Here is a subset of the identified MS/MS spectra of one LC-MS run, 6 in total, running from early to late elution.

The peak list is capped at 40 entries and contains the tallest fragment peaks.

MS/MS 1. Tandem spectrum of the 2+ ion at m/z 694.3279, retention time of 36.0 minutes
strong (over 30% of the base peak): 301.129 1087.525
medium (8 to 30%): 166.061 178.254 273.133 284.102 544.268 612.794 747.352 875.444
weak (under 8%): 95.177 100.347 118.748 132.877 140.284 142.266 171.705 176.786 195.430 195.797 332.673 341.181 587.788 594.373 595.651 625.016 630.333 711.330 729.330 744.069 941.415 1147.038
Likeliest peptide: YHPDKPTGDTEK 90%
Theoretical neutral mass: 1386.6416 Da
Peak labels:
a2: 273.133
b2: 301.129
internal PDK: 341.181
y10 2+: 544.268
y11 2+: 612.794
y7: 747.352
y8: 875.444
y10: 1087.525

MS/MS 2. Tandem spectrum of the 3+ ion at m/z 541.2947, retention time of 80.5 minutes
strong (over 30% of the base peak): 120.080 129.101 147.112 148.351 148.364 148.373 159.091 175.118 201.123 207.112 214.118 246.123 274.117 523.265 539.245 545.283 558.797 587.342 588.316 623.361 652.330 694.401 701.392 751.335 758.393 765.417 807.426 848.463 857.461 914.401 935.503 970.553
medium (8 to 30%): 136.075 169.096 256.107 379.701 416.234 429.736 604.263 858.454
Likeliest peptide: RPYQVNVLIGGYDK 90%
Theoretical neutral mass: 1620.8624 Da
Peak labels:
y1-H2O: 129.101
Y immonium: 136.075
y1: 147.112
b6 2+: 379.701
y5: 539.245
b4: 545.283
y6: 652.330
b6: 758.393
y7: 765.417
b7: 857.461
b8: 970.553

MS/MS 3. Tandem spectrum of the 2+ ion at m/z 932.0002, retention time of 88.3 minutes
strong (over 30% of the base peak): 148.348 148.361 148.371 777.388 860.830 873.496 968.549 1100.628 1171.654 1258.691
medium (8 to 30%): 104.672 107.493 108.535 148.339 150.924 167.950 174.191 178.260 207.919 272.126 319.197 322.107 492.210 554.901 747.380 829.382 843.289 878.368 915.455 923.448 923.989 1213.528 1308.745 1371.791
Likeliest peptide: AVSSM[Oxidation]ISAQVAAEGLIATK 90%
Theoretical neutral mass: 1861.9819 Da
Peak labels:
internal AAE: 272.126
y3: 319.197
internal SSM[Oxidation]: 322.107
b5: 492.210
y9: 873.496
y11: 1100.628
y12: 1171.654
y13: 1258.691
y14: 1371.791

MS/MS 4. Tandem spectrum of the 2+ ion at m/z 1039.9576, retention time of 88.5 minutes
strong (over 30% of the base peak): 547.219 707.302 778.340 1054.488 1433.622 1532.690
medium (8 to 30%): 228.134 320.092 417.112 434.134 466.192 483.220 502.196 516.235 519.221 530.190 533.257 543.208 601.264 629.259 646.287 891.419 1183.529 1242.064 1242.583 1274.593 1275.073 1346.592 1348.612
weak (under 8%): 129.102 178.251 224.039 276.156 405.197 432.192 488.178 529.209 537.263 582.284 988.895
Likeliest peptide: DGM[+15.9949]NLVSYEYIAC[+71.0371]QEEK 90%
Peak labels:
y1-H2O: 129.102
internal NL: 228.134
y2: 276.156
b3: 320.092
y3: 405.197
b4-NH3: 417.112
internal GM[+15.9949]NL: 432.192
b4: 434.134
b5-CH4SO: 483.220
y4-NH3: 516.235
a5: 519.221
b5-H2O: 529.209
b5-NH3: 530.190
y4: 533.257
internal SYEY: 543.208
b5: 547.219
b6-CH4SO: 582.284
b6-NH3: 629.259
b6: 646.287
y5: 707.302
y6: 778.340
y7: 891.419
y8: 1054.488
y9: 1183.529
y10: 1346.592
y11: 1433.622
y12: 1532.690

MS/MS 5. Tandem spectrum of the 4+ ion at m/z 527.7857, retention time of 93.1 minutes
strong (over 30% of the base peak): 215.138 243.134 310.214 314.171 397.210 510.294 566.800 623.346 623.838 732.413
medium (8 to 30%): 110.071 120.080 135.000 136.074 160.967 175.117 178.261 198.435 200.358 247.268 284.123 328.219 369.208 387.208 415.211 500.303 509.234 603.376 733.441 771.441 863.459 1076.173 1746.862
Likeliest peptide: HLHKPYEINLMEELTLK 90%
Theoretical neutral mass: 2107.1136 Da
Peak labels:
H immonium: 110.071
Y immonium: 136.074
b9 2+: 566.800
y5: 603.376
b10 2+: 623.346
y6: 732.413
y7: 863.459

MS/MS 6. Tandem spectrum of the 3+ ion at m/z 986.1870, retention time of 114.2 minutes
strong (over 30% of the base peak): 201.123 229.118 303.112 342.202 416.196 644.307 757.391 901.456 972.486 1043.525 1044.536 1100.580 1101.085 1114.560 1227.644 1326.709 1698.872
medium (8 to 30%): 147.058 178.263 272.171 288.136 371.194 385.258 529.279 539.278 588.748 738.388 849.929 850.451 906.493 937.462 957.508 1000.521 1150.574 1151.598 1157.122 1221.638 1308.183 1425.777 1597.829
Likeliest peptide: DIIC[+71.0371]QIISSTITGDVVLAAAYSHELPR 90%
Peak labels:
a2: 201.123
b2: 229.118
y2: 272.171
internal IC[+71.0371]: 288.136
internal C[+71.0371]Q: 303.112
b3: 342.202
internal GDVV: 371.194
y3: 385.258
internal IC[+71.0371]Q: 416.196
internal IIC[+71.0371]Q: 529.279
b5: 644.307
y6: 738.388
b6: 757.391
y7: 901.456
y17 2+: 906.493
b8: 957.508
y8: 972.486
y19 2+: 1000.521
y9: 1043.525
b9: 1044.536
y21 2+: 1100.580
y21 2+ M+1: 1101.085
y10: 1114.560
y22 2+: 1157.122
y11: 1227.644
y24 2+: 1308.183
y12: 1326.709
y13: 1425.777
y15: 1597.829
y16: 1698.872

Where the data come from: Conditions of this sample: organism: Saccharomyces cerevisiae. Digestion: trypsin. The fragments were produced by HCD.